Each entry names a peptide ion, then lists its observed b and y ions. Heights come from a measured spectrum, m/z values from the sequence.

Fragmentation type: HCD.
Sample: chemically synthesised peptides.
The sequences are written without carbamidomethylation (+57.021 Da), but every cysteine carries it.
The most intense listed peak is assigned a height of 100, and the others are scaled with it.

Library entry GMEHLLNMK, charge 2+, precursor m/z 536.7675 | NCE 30
147.113 = 84 [y1]
189.069 = 46 [b2]
278.153 = 40 [y2]
318.112 = 4 [b3]
378.215 = 100 [y6 2+]
392.196 = 47 [y3]
442.737 = 46 [y7 2+]
455.171 = 43 [b4]
505.280 = 80 [y4]
508.257 = 35 [y8 2+]
568.255 = 60 [b5]
618.364 = 95 [y5]
681.339 = 46 [b6]
755.423 = 90 [y6]
795.382 = 85 [b7]
884.466 = 60 [y7]
926.422 = 33 [b8]

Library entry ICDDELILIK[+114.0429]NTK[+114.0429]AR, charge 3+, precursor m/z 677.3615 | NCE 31
175.119 = 27 [y1]
274.122 = 22 [b2]
473.265 = 29 [y6 2+]
488.294 = 17 [y3]
529.807 = 30 [y7 2+]
586.349 = 32 [y8 2+]
589.342 = 25 [y4]
633.218 = 43 [b5]
703.385 = 64 [y5]
746.303 = 47 [b6]
859.387 = 34 [b7]
878.981 = 24 [y13 2+]
945.522 = 100 [y6]
958.997 = 41 [y14 2+]
1058.607 = 42 [y7]
1171.691 = 75 [y8]
1284.775 = 16 [y9]

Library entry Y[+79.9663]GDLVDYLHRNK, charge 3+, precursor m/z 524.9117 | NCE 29
147.113 = 2 [y1]
261.156 = 4 [y2]
277.662 = 5 [y4 2+]
301.058 = 55 [b2]
334.204 = 7 [y5 2+]
415.735 = 25 [y6 2+]
416.085 = 21 [b3]
417.257 = 13 [y3]
473.249 = 54 [y7 2+]
522.783 = 76 [y8 2+]
529.169 = 3 [b4]
554.316 = 24 [y4]
579.325 = 60 [y9 2+]
636.838 = 59 [y10 2+]
665.349 = 100 [y11 2+]
667.400 = 13 [y5]
830.463 = 10 [y6]
945.490 = 19 [y7]
1044.558 = 3 [y8]

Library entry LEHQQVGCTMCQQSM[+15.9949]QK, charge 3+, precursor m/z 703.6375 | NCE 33
147.113 = 33 [y1]
243.134 = 9 [b2]
275.171 = 24 [y2]
380.193 = 18 [b3]
422.207 = 22 [y3]
463.197 = 15 [y7 2+]
508.251 = 26 [b4]
509.239 = 68 [y4]
527.243 = 11 [b9 2+]
636.310 = 44 [b5]
637.297 = 48 [y5]
735.378 = 55 [b6]
765.356 = 43 [y6]
792.400 = 37 [b7]
925.387 = 100 [y7]
952.431 = 22 [b8]
1053.478 = 23 [b9]
1056.427 = 27 [y8]
1157.475 = 20 [y9]
1184.519 = 12 [b10]

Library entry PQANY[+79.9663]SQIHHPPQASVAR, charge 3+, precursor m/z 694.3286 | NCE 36
175.119 = 6 [y1]
226.119 = 22 [b2]
246.156 = 1 [y2]
297.156 = 7 [b3]
364.706 = 9 [y7 2+]
411.199 = 1 [b4]
413.233 = 31 [y8 2+]
432.257 = 1 [y4]
481.762 = 5 [y9 2+]
503.294 = 4 [y5]
550.291 = 1 [y10 2+]
560.235 = 3 [b9 2+]
628.764 = 2 [b10 2+]
631.352 = 2 [y6]
654.228 = 2 [b5]
714.379 = 3 [y13 2+]
728.405 = 16 [y7]
741.260 = 1 [b6]
825.458 = 100 [y8]
835.894 = 1 [y14 2+]
869.319 = 5 [b7]
892.915 = 5 [y15 2+]
928.434 = 15 [y16 2+]
962.517 = 15 [y9]
982.403 = 6 [b8]
1099.576 = 6 [y10]
1119.462 = 7 [b9]

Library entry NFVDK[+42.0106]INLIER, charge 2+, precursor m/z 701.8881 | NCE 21
175.119 = 9 [y1]
262.119 = 58 [b2]
304.162 = 22 [y2]
361.187 = 46 [b3]
417.246 = 20 [y3]
476.214 = 9 [b4]
521.798 = 4 [y8 2+]
530.330 = 11 [y4]
571.332 = 37 [y9 2+]
644.373 = 54 [y5]
644.867 = 15 [y10 2+]
646.320 = 19 [b5]
757.457 = 36 [y6]
759.404 = 23 [b6]
873.446 = 5 [b7]
927.562 = 18 [y7]
986.531 = 11 [b8]
1042.589 = 100 [y8]
1099.615 = 10 [b9]
1141.658 = 77 [y9]
1228.657 = 4 [b10]

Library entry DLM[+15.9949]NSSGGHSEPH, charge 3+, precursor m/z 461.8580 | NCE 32
156.077 = 56 [y1]
229.118 = 25 [b2]
253.130 = 100 [y2]
303.635 = 10 [y5 2+]
332.146 = 7 [y6 2+]
360.657 = 13 [y7 2+]
376.154 = 9 [b3]
382.172 = 5 [y3]
404.173 = 29 [y8 2+]
447.689 = 32 [y9 2+]
469.204 = 23 [y4]
504.710 = 32 [y10 2+]
578.228 = 25 [y11 2+]
606.263 = 8 [y5]
663.284 = 7 [y6]
720.306 = 18 [y7]
807.338 = 22 [y8]
894.370 = 13 [y9]
1008.413 = 4 [y10]

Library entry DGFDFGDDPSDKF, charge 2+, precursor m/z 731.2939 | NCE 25
166.086 = 8 [y1]
173.056 = 9 [b2]
294.181 = 16 [y2]
320.124 = 41 [b3]
409.208 = 8 [y3]
435.151 = 80 [b4]
496.240 = 6 [y4]
514.222 = 7 [y9 2+]
571.735 = 2 [y10 2+]
582.219 = 24 [b5]
593.293 = 82 [y5]
639.241 = 6 [b6]
645.270 = 14 [y11 2+]
673.780 = 1 [y12 2+]
708.320 = 20 [y6]
754.268 = 7 [b7]
823.347 = 15 [y7]
869.295 = 14 [b8]
880.368 = 100 [y8]
1027.437 = 61 [y9]
1053.380 = 3 [b10]
1142.464 = 65 [y10]
1168.406 = 5 [b11]
1289.532 = 2 [y11]
1296.501 = 1 [b12]